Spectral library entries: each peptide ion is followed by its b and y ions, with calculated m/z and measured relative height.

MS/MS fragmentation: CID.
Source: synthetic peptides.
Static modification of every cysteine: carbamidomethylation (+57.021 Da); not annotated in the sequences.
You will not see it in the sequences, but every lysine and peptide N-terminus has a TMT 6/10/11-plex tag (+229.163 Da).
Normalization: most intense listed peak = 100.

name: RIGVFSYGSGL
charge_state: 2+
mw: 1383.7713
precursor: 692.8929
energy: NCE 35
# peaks
276.155 3 "y3", 333.177 3 "y4", 386.271 11 "b1", 401.760 7 "b5++", 445.276 17 "b6++", 496.240 8 "y5",
499.355 3 "b2", 526.808 26 "b7++", 555.319 59 "b8++", 583.272 11 "y6", 598.835 75 "b9++", 627.346 100 "b10++",
655.445 18 "b4", 730.341 4 "y7", 802.514 18 "b5", 829.409 1 "y8", 889.546 15 "b6", 999.515 2 "y10",
1052.609 13 "b7", 1109.630 13 "b8", 1196.662 4 "b9", 1253.684 4 "b10"

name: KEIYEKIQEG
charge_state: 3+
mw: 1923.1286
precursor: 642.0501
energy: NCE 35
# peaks
294.218 10 "b1++", 333.140 3 "y3", 358.739 100 "b2++", 402.245 3 "y5++", 415.281 63 "b3++", 496.813 40 "b4++",
548.298 7 "y7++", 561.334 67 "b5++", 587.428 3 "b1", 604.840 7 "y8++", 716.471 10 "b2", 739.963 80 "b6++",
796.505 57 "b7++", 803.482 37 "y5", 829.555 7 "b3", 860.534 27 "b8++", 932.525 27 "y6", 992.618 7 "b4",
1095.588 37 "y7", 1121.661 10 "b5", 1208.672 17 "y8", 1337.715 7 "y9"

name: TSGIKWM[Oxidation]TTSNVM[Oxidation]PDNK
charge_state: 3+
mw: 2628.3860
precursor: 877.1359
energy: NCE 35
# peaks
473.310 29 "b5++", 490.319 71 "y2", 702.398 100 "y4", 740.915 14 "b9++", 784.431 14 "b10++", 841.453 71 "b11++",
842.897 14 "y12++", 849.434 29 "y5", 890.987 29 "b12++", 964.505 71 "b13++", 1070.545 43 "b15++"

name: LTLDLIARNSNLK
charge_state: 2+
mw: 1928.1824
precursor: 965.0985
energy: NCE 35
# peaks
343.254 8 "b1", 376.276 19 "y1", 444.302 7 "b2", 489.360 7 "y2", 516.312 1 "y7++", 557.386 7 "b3",
563.363 1 "b8++", 572.854 1 "y8++", 603.403 6 "y3", 620.385 2 "b9++", 629.396 100 "y9++", 672.413 80 "b4",
686.909 4 "y10++", 690.435 10 "y4", 720.922 6 "b11++", 743.451 3 "y11++", 777.464 6 "b12++", 785.497 19 "b5",
793.975 8 "y12++", 804.478 14 "y5", 898.581 21 "b6", 969.618 4 "b7", 1031.616 17 "y7", 1125.719 8 "b8",
1144.700 12 "y8", 1239.762 5 "b9", 1257.784 63 "y9", 1326.794 4 "b10", 1372.811 11 "y10", 1440.837 9 "b11",
1485.895 8 "y11", 1553.921 17 "b12", 1586.943 18 "y12"

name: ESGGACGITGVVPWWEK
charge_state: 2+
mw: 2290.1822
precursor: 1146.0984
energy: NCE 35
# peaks
359.213 3 "b1", 376.276 7 "y1", 446.245 2 "b2", 503.266 1 "b3", 505.318 5 "y2", 560.288 3 "b4",
631.325 6 "b5", 691.398 13 "y3", 791.356 2 "b6", 830.940 5 "y12++", 848.377 11 "b7", 877.477 1 "y4",
961.461 21 "b8", 974.530 100 "y5", 1062.509 20 "b9", 1073.598 24 "y6", 1119.530 15 "b10", 1172.667 2 "y7",
1218.599 32 "b11", 1229.688 11 "y8", 1317.667 67 "b12", 1330.736 17 "y9", 1443.820 2 "y10", 1500.841 6 "y11",
1600.799 3 "b14", 1660.872 4 "y12", 1731.909 2 "y13", 1786.878 2 "b15", 1845.952 1 "y15", 1915.921 2 "b16",
1932.984 4 "y16"

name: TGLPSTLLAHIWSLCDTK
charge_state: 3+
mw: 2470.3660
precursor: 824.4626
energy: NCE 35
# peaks
331.218 2 "b1", 376.276 25 "y1", 376.694 7 "y4++", 388.239 2 "b2", 433.236 3 "y5++", 476.752 5 "y6++",
477.323 21 "y2", 501.323 10 "b3", 569.792 5 "y7++", 592.350 10 "y3", 598.376 3 "b4", 610.864 100 "b10++",
626.334 2 "y8++", 667.406 75 "b11++", 685.408 10 "b5", 694.863 13 "y9++", 730.382 13 "y10++", 752.381 34 "y4",
760.445 46 "b12++", 786.456 25 "b6", 786.924 25 "y11++", 803.961 79 "b13++", 843.466 2 "y12++", 860.503 5 "b14++",
865.465 21 "y5", 893.990 11 "y13++", 899.540 16 "b7", 937.506 3 "y14++", 940.519 8 "b15++", 952.497 46 "y6",
986.032 10 "y15++", 998.032 36 "b16++", 1012.624 18 "b8", 1042.574 3 "y16++", 1048.556 11 "b17++", 1071.085 7 "y17++",
1083.661 59 "b9", 1138.576 84 "y7", 1220.720 5 "b10", 1251.661 15 "y8", 1388.719 5 "y9"

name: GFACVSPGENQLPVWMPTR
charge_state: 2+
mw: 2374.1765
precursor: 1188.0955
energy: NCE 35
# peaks
373.219 7 "y3", 434.260 16 "b2", 504.260 11 "y4", 505.297 18 "b3", 564.305 4 "y9++", 621.327 4 "y10++",
665.328 47 "b4", 685.848 4 "y11++", 690.339 15 "y5", 714.359 7 "y12++", 764.396 42 "b5", 789.408 16 "y6",
806.401 4 "y14++", 851.428 82 "b6", 855.935 5 "y15++", 886.460 100 "y7", 935.951 5 "y16++", 948.481 2 "b7",
971.469 4 "y17++", 999.544 29 "y8", 1005.503 7 "b8", 1045.003 7 "y18++", 1127.603 20 "y9", 1134.545 38 "b9",
1241.646 27 "y10", 1248.588 7 "b10", 1370.688 9 "y11", 1376.647 22 "b11", 1427.710 16 "y12", 1489.731 42 "b12",
1524.763 93 "y13", 1586.783 4 "b13", 1611.795 55 "y14", 1685.852 7 "b14", 1710.863 9 "y15", 1870.894 15 "y16",
1871.931 11 "b15", 1941.931 13 "y17"

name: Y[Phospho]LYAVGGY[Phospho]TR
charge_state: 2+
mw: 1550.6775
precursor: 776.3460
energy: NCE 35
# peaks
276.167 4 "y2", 317.123 1 "y5++", 473.200 31 "b1", 519.196 6 "y3", 576.218 13 "y4", 586.284 20 "b2",
633.239 100 "y5", 732.308 60 "y6", 749.347 41 "b3", 803.345 30 "y7", 820.384 60 "b4", 919.453 89 "b5",
966.408 24 "y8", 976.474 19 "b6", 1033.496 7 "b7", 1079.492 20 "y9", 1276.525 8 "b8", 1377.573 4 "b9"

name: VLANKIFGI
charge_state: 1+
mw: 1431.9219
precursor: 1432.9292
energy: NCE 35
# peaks
442.323 2 "b2", 513.360 3 "b3", 627.403 5 "b4", 806.534 9 "y5", 920.577 13 "y6", 984.661 93 "b5",
991.614 16 "y7", 1097.745 100 "b6", 1104.698 32 "y8", 1244.813 83 "b7", 1301.835 43 "b8"